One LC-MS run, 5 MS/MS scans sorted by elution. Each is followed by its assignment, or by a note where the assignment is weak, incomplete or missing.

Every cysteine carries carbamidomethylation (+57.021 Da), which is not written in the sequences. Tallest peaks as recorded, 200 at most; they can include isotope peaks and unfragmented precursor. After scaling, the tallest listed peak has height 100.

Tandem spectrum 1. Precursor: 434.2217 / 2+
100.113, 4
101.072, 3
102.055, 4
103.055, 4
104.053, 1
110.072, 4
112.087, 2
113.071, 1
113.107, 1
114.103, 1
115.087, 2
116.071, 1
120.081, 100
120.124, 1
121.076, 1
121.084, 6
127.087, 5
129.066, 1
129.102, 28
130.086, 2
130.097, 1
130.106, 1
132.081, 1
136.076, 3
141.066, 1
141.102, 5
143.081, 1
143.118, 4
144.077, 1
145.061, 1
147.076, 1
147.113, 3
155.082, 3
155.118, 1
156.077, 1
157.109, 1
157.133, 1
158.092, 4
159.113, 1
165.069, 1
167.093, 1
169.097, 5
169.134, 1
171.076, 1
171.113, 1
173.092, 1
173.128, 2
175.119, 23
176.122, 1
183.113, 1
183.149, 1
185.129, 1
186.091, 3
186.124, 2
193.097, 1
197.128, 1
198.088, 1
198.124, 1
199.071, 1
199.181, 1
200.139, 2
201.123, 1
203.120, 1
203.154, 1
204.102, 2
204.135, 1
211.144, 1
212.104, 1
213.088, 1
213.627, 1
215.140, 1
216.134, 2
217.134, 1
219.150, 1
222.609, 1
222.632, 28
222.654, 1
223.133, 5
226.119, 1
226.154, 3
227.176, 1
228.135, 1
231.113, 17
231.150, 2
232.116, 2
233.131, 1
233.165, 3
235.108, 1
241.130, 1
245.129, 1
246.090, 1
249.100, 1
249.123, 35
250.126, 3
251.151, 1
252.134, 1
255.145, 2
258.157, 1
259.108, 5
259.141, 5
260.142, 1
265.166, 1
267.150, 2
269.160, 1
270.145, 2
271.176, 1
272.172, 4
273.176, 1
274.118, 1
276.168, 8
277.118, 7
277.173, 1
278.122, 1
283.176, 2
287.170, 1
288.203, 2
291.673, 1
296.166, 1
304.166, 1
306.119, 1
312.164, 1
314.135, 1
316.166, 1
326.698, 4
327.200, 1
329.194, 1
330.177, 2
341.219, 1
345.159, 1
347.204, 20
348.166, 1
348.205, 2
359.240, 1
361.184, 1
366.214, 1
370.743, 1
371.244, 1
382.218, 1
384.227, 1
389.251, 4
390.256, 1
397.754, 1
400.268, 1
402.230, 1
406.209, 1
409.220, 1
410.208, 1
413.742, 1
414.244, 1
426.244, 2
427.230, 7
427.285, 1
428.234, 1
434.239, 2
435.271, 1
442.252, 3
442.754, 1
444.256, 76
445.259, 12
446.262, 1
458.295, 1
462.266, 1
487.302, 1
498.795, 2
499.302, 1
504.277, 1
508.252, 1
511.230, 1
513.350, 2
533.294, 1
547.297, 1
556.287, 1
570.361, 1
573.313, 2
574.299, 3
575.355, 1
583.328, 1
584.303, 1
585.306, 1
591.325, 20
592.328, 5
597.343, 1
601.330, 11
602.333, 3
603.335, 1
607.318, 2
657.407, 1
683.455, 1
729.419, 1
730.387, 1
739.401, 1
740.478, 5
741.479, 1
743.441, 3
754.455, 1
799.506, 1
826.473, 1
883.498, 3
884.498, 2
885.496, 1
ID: EFFPATR, probability 80%
Peaks accounted for: 102.06 (a1), 112.09 (immonium R-NH3), 120.08 (immonium F), 121.08 (immonium F iso1), 141.10 (internal PA-CO), 155.08 (internal AT-H2O), 157.11 (y1-H2O), 158.09 (y1-NH3), 169.10 (internal PA), 173.09 (internal AT), 175.12 (y1), 176.12 (y1 iso1), 213.63 (y4-H2O++), 217.13 (internal FP-CO), 222.63 (y4++), 223.13 (y4++ iso1), 245.13 (internal FP), 249.12 (a2), 250.13 (a2 iso1), 252.13 (internal PAT-H2O), 258.16 (y2-H2O), 259.11 (b2-H2O), 259.14 (y2-NH3), 260.14 (y2-NH3 iso1), 270.15 (internal PAT), 276.17 (y2), 277.12 (b2), 277.17 (y2 iso1), 278.12 (b2 iso1), 296.17 (y5++), 316.17 (internal FPA), 329.19 (y3-H2O), 330.18 (y3-NH3), 347.20 (y3), 348.21 (y3 iso1), 361.18 (y6-NH3++), 426.24 (y4-H2O), 427.23 (y4-NH3), 428.23 (y4-NH3 iso1), 444.26 (y4), 445.26 (y4 iso1), 446.26 (y4 iso2), 573.31 (y5-H2O), 574.30 (y5-NH3), 591.33 (y5), 592.33 (y5 iso1)

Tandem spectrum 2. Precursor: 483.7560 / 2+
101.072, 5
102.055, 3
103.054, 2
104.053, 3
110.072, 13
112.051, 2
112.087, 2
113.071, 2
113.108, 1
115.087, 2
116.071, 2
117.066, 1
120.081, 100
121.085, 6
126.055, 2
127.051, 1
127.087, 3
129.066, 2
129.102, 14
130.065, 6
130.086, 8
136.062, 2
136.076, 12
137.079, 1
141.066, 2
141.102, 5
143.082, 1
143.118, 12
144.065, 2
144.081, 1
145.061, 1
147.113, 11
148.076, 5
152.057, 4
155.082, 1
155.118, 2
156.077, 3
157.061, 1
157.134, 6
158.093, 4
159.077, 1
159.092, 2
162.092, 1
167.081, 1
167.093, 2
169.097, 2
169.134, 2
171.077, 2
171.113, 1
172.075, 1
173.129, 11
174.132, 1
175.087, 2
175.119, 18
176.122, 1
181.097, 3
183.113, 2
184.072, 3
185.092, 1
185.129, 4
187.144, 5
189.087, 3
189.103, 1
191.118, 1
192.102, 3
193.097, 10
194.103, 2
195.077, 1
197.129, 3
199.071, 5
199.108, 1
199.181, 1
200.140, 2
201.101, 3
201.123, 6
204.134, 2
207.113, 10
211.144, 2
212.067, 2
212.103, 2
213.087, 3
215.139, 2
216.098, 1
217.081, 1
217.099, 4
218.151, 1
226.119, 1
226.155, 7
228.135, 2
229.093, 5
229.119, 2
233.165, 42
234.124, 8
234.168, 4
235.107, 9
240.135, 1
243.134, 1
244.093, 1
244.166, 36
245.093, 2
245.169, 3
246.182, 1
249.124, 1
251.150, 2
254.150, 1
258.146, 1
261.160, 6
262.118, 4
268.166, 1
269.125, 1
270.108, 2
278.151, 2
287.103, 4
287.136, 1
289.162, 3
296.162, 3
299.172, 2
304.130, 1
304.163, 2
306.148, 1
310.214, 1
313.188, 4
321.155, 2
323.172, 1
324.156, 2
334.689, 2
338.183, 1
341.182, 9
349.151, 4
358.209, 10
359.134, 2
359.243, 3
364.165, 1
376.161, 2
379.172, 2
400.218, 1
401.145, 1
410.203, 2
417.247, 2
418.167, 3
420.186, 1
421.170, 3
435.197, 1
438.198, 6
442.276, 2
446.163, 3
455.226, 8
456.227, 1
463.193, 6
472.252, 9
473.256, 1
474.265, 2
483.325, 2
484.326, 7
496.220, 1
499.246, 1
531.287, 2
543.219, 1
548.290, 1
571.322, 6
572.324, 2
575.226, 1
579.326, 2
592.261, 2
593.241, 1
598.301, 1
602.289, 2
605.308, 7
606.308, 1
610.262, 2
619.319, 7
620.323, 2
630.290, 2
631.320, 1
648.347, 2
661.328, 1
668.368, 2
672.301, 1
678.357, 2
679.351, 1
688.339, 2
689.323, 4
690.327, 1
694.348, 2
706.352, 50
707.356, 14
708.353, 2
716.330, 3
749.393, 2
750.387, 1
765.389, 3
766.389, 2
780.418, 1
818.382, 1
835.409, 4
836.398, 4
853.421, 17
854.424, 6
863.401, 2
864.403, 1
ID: IFSFNNPK, probability 99%
Peaks accounted for: 120.08 (immonium F), 121.09 (immonium F iso1), 129.10 (y1-H2O), 130.09 (y1-NH3), 147.11 (y1), 207.11 (internal FS-CO), 212.10 (internal NP), 217.10 (internal FS-H2O), 226.16 (y2-H2O), 229.09 (internal NN), 233.17 (a2), 234.12 (internal FN-CO), 234.17 (a2 iso1), 235.11 (internal FS), 244.17 (y2), 245.17 (y2 iso1), 261.16 (b2), 262.12 (internal FN), 341.18 (y3-NH3), 349.15 (internal SFN), 358.21 (y3), 376.16 (internal FNN), 455.23 (y4-NH3), 456.23 (y4-NH3 iso1), 463.19 (internal SFNN), 472.25 (y4), 473.26 (y4 iso1), 496.22 (internal FSFN), 602.29 (y5-NH3), 619.32 (y5), 620.32 (y5 iso1), 688.34 (y6-H2O), 689.32 (y6-NH3), 690.33 (y6-NH3 iso1), 706.35 (y6), 707.36 (y6 iso1), 708.35 (y6 iso2), 835.41 (y7-H2O), 836.40 (y7-NH3), 853.42 (y7), 854.42 (y7 iso1)

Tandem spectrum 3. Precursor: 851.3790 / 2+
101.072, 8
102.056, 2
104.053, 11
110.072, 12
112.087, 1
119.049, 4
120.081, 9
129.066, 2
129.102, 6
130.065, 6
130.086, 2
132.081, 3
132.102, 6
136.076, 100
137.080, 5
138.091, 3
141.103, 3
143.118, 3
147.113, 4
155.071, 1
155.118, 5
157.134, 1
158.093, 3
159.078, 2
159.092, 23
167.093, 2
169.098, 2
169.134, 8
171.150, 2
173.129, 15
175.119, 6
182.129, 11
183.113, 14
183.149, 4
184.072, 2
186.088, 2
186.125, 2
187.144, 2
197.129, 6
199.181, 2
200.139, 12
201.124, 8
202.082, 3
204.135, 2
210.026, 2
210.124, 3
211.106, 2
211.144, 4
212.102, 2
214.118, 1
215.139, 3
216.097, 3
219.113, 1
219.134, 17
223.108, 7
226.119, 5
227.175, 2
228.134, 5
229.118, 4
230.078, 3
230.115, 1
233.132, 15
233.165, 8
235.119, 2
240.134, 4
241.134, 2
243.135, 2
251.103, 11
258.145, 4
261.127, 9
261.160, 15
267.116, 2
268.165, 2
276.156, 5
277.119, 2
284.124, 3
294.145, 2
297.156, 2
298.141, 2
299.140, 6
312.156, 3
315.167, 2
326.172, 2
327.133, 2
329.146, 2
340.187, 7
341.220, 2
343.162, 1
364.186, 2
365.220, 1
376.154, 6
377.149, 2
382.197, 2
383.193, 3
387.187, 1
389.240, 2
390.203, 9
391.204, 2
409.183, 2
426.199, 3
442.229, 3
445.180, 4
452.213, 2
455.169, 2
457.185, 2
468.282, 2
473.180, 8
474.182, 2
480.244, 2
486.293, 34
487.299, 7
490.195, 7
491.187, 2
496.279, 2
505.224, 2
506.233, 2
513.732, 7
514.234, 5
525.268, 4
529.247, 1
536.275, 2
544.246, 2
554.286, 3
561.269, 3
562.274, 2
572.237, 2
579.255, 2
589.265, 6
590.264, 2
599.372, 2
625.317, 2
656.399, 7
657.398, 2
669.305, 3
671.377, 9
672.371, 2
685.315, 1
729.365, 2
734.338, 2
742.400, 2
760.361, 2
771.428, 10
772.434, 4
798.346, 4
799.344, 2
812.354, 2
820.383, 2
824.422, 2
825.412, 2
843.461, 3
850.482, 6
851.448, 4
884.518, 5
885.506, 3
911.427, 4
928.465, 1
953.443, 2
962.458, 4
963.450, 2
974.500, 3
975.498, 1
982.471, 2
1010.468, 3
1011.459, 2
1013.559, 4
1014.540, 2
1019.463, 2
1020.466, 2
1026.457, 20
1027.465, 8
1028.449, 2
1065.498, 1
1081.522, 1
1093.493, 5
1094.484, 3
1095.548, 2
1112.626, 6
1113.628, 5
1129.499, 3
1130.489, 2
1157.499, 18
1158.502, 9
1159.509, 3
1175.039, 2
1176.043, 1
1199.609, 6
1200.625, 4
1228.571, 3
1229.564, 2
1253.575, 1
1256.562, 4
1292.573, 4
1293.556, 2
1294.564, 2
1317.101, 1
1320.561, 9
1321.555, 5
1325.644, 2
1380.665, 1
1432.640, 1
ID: M[+15.9949]STHPVELDMYYSL, probability 90%
Peaks accounted for: 102.06 (immonium E), 104.05 (immonium M), 110.07 (immonium H), 132.10 (y1), 136.08 (immonium Y), 137.08 (immonium Y iso1), 201.12 (y2-H2O), 219.13 (y2), 326.17 (internal PVE), 364.19 (y3-H2O), 382.20 (y3), 409.18 (b4-CH4SO), 455.17 (b4-H2O), 473.18 (b4), 474.18 (b4 iso1), 506.23 (b5-CH4SO), 513.73 (b9++), 514.23 (b9++ iso1), 554.29 (internal PVELD), 579.26 (b10++), 669.31 (b6), 734.34 (y12++), 798.35 (b7), 799.34 (b7 iso1), 911.43 (b8), 962.46 (b9-CH4SO), 1026.46 (b9), 1027.47 (b9 iso1), 1093.49 (b10-CH4SO), 1129.50 (a10), 1157.50 (b10), 1158.50 (b10 iso1), 1159.51 (b10 iso2), 1256.56 (b11-CH4SO), 1292.57 (a11), 1320.56 (b11), 1321.56 (b11 iso1)

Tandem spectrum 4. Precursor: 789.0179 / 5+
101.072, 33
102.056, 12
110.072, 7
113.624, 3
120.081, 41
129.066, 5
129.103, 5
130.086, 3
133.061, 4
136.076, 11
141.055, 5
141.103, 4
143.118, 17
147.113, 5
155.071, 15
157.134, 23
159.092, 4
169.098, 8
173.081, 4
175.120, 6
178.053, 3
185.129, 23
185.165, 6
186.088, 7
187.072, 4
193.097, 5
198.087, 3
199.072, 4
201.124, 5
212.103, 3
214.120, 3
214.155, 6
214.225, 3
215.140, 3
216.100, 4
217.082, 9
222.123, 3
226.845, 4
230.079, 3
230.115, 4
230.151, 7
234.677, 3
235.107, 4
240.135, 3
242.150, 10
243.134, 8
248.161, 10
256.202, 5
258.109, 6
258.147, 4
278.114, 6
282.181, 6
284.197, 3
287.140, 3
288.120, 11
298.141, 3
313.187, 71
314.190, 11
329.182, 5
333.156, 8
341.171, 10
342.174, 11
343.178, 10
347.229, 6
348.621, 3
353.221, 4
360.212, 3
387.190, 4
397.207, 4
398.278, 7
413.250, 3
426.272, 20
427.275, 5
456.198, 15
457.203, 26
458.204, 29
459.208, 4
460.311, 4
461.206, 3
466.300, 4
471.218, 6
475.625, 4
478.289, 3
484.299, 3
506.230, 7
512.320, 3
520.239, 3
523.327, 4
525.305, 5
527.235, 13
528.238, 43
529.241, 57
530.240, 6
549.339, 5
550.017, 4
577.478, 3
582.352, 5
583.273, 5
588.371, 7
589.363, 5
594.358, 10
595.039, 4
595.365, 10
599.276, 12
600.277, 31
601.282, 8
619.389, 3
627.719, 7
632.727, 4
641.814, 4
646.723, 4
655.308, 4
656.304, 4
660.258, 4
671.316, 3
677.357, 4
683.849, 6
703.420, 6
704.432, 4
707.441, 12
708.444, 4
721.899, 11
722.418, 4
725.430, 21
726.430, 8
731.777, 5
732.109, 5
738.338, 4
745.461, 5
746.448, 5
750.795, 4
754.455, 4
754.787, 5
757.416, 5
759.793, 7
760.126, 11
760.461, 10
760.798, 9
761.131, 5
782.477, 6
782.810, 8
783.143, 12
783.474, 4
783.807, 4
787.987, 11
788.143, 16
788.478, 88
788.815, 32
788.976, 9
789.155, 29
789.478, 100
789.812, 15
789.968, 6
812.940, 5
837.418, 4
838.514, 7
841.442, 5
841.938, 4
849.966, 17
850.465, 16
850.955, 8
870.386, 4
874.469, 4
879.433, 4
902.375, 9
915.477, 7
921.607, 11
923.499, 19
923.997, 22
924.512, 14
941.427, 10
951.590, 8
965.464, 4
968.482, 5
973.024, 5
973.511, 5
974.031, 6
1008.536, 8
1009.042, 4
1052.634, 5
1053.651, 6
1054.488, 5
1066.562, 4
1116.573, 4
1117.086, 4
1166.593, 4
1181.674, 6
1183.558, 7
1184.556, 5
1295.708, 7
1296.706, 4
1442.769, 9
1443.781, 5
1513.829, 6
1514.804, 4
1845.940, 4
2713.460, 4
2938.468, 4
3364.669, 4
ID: no reliable match

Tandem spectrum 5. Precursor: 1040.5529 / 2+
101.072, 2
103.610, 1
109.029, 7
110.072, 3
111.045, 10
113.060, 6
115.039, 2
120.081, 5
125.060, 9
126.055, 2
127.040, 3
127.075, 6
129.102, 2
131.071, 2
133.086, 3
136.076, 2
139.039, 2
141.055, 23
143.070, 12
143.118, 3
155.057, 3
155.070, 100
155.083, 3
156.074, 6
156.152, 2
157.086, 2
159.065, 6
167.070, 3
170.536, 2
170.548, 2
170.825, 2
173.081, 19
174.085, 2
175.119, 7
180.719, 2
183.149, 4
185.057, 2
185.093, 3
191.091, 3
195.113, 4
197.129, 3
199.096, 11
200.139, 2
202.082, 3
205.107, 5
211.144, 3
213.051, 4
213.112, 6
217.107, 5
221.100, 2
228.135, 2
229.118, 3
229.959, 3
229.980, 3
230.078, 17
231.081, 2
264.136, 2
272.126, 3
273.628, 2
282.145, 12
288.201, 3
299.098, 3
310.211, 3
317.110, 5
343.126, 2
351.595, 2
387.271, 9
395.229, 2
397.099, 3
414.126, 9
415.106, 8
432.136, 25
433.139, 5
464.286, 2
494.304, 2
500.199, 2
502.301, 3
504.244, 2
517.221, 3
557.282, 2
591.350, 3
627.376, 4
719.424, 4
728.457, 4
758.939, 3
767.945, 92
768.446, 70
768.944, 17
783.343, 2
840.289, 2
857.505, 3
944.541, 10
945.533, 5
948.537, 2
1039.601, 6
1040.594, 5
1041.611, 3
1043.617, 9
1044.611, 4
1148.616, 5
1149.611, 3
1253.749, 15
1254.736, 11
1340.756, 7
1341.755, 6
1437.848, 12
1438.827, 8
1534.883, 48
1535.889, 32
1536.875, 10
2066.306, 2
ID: unidentified

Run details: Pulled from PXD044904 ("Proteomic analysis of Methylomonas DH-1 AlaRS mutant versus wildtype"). Derived from Methylomonas sp. The study asks why a single-point mutation (L219M) in alanyl-tRNA synthetase raises lactate tolerance in the methanotroph Methylomonas sp. DH-1. Whole-cell proteomes of strains carrying wild-type AlaRS or AlaRS L219M were compared under normal growth and lactate stress. Conditions of this sample: strain: DH-1; material: cells; medium: nitrate mineral salts medium with 20% methane. Proteins were proteolysed with trypsin. Fragmentation by HCD; spectra measured on Q Exactive Plus.